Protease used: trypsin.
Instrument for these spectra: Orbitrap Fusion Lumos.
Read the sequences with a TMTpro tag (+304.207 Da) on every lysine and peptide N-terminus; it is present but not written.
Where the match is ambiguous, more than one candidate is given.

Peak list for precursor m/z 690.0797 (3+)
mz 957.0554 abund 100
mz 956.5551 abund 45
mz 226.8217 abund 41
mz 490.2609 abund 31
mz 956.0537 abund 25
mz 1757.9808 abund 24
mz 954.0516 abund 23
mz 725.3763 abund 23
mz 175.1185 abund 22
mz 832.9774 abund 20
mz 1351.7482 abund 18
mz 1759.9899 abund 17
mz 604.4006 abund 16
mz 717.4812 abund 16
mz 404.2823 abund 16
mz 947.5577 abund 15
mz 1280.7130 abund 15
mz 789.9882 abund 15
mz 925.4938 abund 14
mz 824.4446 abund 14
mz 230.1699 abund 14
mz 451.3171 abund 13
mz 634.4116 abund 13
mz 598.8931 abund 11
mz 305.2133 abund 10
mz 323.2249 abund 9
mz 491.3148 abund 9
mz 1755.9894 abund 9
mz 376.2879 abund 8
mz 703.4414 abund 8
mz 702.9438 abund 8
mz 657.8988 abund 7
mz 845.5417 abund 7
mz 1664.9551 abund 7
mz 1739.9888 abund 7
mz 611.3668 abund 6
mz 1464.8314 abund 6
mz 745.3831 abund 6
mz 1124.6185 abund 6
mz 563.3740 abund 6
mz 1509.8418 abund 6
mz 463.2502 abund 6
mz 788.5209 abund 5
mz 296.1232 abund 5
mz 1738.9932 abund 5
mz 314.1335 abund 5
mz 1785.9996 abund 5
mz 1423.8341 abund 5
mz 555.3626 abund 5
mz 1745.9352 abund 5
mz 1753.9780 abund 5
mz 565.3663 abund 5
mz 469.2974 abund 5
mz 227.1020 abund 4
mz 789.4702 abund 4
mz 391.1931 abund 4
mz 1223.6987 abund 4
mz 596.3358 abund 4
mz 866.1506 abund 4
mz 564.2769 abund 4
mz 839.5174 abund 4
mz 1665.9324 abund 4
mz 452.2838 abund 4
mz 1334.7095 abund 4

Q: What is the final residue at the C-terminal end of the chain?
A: R, arginine.

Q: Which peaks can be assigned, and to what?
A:
  175.12 y1
  391.19 y3
  490.26 y4
  1124.62 y7
  1223.70 y8
  1280.71 y9
  1351.75 y10
  1464.83 y11
  1664.96 y13
  832.98 y13++
  404.28 b1
  491.31 b2
  604.40 b3
  717.48 b4
  788.52 b5
  845.54 b6
  789.99 b10++
  839.52 b11++
  947.56 b13++
  376.29 a1
  305.21 intact tag

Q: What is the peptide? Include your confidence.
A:
* VSLIAGVSKDVTDR (0.99)

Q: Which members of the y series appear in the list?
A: y1, y3, y4, y7, y8, y9, y10, y11 and y13.

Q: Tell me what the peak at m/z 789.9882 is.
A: The m/z 789.9882 peak is b10++, meaning the first 10 residues (VSLIAGVSKD), charge 2+.